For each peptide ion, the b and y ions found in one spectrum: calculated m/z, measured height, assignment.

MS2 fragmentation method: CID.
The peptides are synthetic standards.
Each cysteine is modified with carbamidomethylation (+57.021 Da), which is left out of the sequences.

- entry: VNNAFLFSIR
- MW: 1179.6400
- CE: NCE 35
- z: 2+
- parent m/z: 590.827
ion 175.12: 3 y1
ion 214.12: 13 b2
ion 288.20: 6 y2
ion 318.20: 1 y5++
ion 328.16: 14 b3
ion 375.24: 43 y3
ion 391.73: 1 y6++
ion 399.20: 31 b4
ion 427.25: 1 y7++
ion 484.27: 4 y8++
ion 522.30: 55 y4
ion 541.29: 8 y9++
ion 546.27: 18 b5
ion 635.39: 53 y5
ion 659.35: 16 b6
ion 782.46: 100 y6
ion 806.42: 14 b7
ion 853.49: 23 y7
ion 893.45: 3 b8
ion 967.54: 46 y8
ion 1006.54: 4 b9
ion 1081.58: 2 y9

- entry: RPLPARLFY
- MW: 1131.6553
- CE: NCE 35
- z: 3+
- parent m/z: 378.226
ion 182.08: 24 y1
ion 184.13: 1 b3++
ion 232.65: 2 b4++
ion 254.16: 34 b2
ion 268.17: 2 b5++
ion 299.67: 2 y4++
ion 329.15: 3 y2
ion 335.19: 2 y5++
ion 346.22: 5 b6++
ion 367.25: 9 b3
ion 383.72: 4 y6++
ion 402.76: 9 b7++
ion 440.26: 100 y7++
ion 442.23: 1 y3
ion 476.30: 77 b8++
ion 488.78: 1 y8++
ion 598.33: 2 y4
ion 669.37: 3 y5
ion 691.44: 1 b6
ion 766.42: 2 y6

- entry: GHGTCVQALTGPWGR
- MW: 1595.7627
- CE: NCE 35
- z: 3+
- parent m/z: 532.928
ion 175.12: 4 y1
ion 177.08: 1 b4++
ion 195.09: 1 b2
ion 232.14: 1 y2
ion 252.11: 1 b3
ion 257.10: 1 b5++
ion 258.14: 10 y4++
ion 286.65: 5 y5++
ion 306.63: 4 b6++
ion 337.17: 9 y6++
ion 353.16: 4 b4
ion 370.66: 7 b7++
ion 393.72: 2 y7++
ion 406.18: 7 b8++
ion 418.22: 3 y3
ion 429.24: 5 y8++
ion 462.72: 71 b9++
ion 493.26: 2 y9++
ion 513.19: 100 b5
ion 513.25: 100 b10++
ion 515.27: 80 y4
ion 541.76: 6 b11++
ion 542.80: 2 y10++
ion 572.29: 61 y5
ion 590.28: 2 b12++
ion 612.26: 1 b6
ion 673.34: 40 y12++
ion 673.34: 40 y6
ion 683.32: 8 b13++
ion 711.83: 1 b14++
ion 740.31: 3 b7
ion 770.38: 1 y14++
ion 786.43: 7 y7
ion 811.35: 8 b8
ion 857.46: 4 y8
ion 924.44: 5 b9
ion 1082.50: 1 b11

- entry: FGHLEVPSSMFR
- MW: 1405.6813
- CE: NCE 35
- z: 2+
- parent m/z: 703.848
ion 205.10: 1 b2
ion 322.19: 1 y2
ion 342.16: 18 b3
ion 342.18: 18 b6++
ion 362.68: 1 y6++
ion 412.21: 1 y7++
ion 434.22: 1 b8++
ion 453.23: 1 y3
ion 455.24: 16 b4
ion 533.27: 1 y9++
ion 540.26: 3 y4
ion 543.26: 1 b10++
ion 584.28: 29 b5
ion 601.80: 90 y10++
ion 627.29: 3 y5
ion 630.31: 8 y11++
ion 683.35: 76 b6
ion 724.34: 100 y6
ion 780.40: 2 b7
ion 823.41: 38 y7
ion 867.44: 2 b8
ion 952.46: 67 y8
ion 954.47: 4 b9
ion 1065.54: 35 y9
ion 1085.51: 2 b10
ion 1202.60: 1 y10
ion 1232.58: 2 b11
ion 1259.62: 1 y11

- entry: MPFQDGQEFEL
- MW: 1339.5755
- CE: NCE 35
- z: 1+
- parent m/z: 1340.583
ion 376.17: 1 b3
ion 408.21: 1 y3
ion 504.23: 6 b4
ion 537.26: 1 y4
ion 619.25: 27 b5
ion 665.31: 1 y5
ion 676.28: 5 b6
ion 722.34: 5 y6
ion 804.33: 16 b7
ion 837.36: 12 y7
ion 933.38: 32 b8
ion 965.42: 14 y8
ion 1080.45: 29 b9
ion 1112.49: 15 y9
ion 1209.49: 100 b10
ion 1209.54: 100 y10

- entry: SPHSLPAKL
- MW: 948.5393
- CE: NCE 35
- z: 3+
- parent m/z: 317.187
ion 130.60: 1 y2++
ion 132.10: 1 y1
ion 161.58: 1 b3++
ion 166.12: 1 y3++
ion 185.09: 1 b2
ion 205.10: 1 b4++
ion 260.20: 2 y2
ion 261.64: 70 b5++
ion 271.19: 1 y5++
ion 310.16: 1 b6++
ion 322.15: 1 b3
ion 331.23: 9 y3
ion 345.68: 1 b7++
ion 383.23: 2 y7++
ion 409.18: 6 b4
ion 428.29: 100 y4
ion 431.76: 17 y8++
ion 522.27: 14 b5
ion 541.37: 1 y5
ion 628.40: 1 y6
ion 690.36: 1 b7

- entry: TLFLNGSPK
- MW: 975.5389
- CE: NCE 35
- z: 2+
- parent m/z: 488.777
ion 147.11: 1 y1
ion 215.14: 31 b2
ion 244.17: 4 y2
ion 308.18: 1 y6++
ion 331.20: 3 y3
ion 362.21: 11 b3
ion 381.71: 12 y7++
ion 388.22: 4 y4
ion 438.25: 2 y8++
ion 475.29: 4 b4
ion 502.26: 11 y5
ion 589.33: 2 b5
ion 615.35: 19 y6
ion 646.36: 1 b6
ion 733.39: 2 b7
ion 762.41: 100 y7
ion 830.44: 1 b8
ion 875.50: 1 y8

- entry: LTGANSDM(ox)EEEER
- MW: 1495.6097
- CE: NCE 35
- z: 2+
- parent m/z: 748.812
ion 215.14: 1 b2
ion 272.16: 2 b3
ion 304.16: 12 y2
ion 343.20: 9 b4
ion 433.20: 22 y3
ion 457.24: 14 b5
ion 477.18: 2 y7++
ion 520.70: 2 y8++
ion 544.27: 9 b6
ion 562.25: 15 y4
ion 577.72: 16 y9++
ion 613.24: 8 y10++
ion 641.75: 82 y11++
ion 659.30: 18 b7
ion 691.29: 42 y5
ion 692.27: 55 y12++
ion 806.33: 4 b8
ion 838.32: 41 y6
ion 935.38: 8 b9
ion 953.35: 100 y7
ion 1040.38: 75 y8
ion 1064.42: 10 b10
ion 1154.43: 50 y9
ion 1193.46: 7 b11
ion 1225.46: 6 y10
ion 1282.49: 22 y11
ion 1322.51: 3 b12
ion 1383.53: 1 y12

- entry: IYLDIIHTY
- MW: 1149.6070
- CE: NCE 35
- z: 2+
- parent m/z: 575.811
ion 182.08: 1 y1
ion 267.14: 1 y4++
ion 277.15: 39 b2
ion 283.13: 6 y2
ion 381.20: 1 y6++
ion 390.24: 8 b3
ion 420.19: 14 y3
ion 434.75: 1 b7++
ion 437.74: 2 y7++
ion 485.27: 4 b8++
ion 505.27: 10 b4
ion 519.27: 3 y8++
ion 533.27: 18 y4
ion 618.35: 13 b5
ion 646.36: 8 y5
ion 731.43: 9 b6
ion 761.38: 32 y6
ion 868.49: 8 b7
ion 874.47: 100 y7
ion 969.54: 3 b8
ion 1037.53: 7 y8

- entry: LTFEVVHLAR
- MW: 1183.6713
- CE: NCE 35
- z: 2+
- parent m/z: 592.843
ion 175.12: 4 y1
ion 215.14: 7 b2
ion 246.16: 12 y2
ion 298.19: 1 y5++
ion 347.72: 4 y6++
ion 359.24: 19 y3
ion 362.21: 2 b3
ion 412.24: 5 y7++
ion 413.73: 1 b7++
ion 470.27: 1 b8++
ion 485.78: 100 y8++
ion 491.25: 10 b4
ion 496.30: 58 y4
ion 505.79: 2 b9++
ion 536.30: 37 y9++
ion 595.37: 1 y5
ion 689.39: 7 b6
ion 694.44: 43 y6
ion 823.48: 31 y7
ion 826.45: 13 b7
ion 939.53: 9 b8
ion 970.55: 35 y8
ion 1010.57: 12 b9
ion 1071.59: 2 y9

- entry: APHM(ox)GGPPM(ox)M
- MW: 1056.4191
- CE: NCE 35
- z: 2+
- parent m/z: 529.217
ion 150.06: 1 y1
ion 169.10: 1 b2
ion 284.12: 1 b6++
ion 297.09: 5 y2
ion 306.16: 3 b3
ion 332.65: 1 b7++
ion 381.17: 5 b8++
ion 394.15: 9 y3
ion 453.19: 4 b4
ion 454.69: 100 b9++
ion 491.20: 16 y4
ion 493.70: 3 y9++
ion 510.21: 5 b5
ion 548.22: 2 y5
ion 567.23: 12 b6
ion 605.24: 3 y6
ion 664.29: 6 b7
ion 752.28: 3 y7
ion 761.34: 4 b8
ion 889.34: 1 y8
ion 908.38: 3 b9